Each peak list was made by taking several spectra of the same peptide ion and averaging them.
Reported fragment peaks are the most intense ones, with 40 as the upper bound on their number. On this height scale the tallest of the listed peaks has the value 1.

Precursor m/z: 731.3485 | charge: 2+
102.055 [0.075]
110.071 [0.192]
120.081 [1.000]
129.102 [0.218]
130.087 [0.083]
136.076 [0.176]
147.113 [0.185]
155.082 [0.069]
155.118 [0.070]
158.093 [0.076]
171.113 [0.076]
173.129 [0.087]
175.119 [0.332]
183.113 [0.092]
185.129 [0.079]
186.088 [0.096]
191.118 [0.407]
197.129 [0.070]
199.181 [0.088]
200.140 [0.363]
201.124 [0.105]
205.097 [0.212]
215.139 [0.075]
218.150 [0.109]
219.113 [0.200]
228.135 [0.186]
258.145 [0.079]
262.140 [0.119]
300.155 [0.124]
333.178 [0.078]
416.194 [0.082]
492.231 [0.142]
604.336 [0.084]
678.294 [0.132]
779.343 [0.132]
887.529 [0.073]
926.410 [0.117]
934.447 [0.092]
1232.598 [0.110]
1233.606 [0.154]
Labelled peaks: y1 at 147.113, y2 at 262.140, y4 at 492.231, y6 at 678.294, y7 at 779.343, y8 at 926.410, b2 at 219.113, y1-H2O at 129.102, y1-NH3 at 130.087, a2 at 191.118, GL internal at 171.113, FG internal at 205.097, immonium E at 102.055, immonium F at 120.081
First choice: AFFGLFTGETEDK (0.99)
Modifications: none
Formula: C68H96N14O22
Monoisotopic mass: 1460.6824 Da
Matched intensity: 50%
From protein: Branched-chain-amino-acid aminotransferase (ilvE, P0AB80)
Protein positions: 288-300
Stretches of unproven order: A1-F2, F3-L5, G8-E9, T10-E11

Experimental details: The sample is from Escherichia coli. Fragmentation = HCD.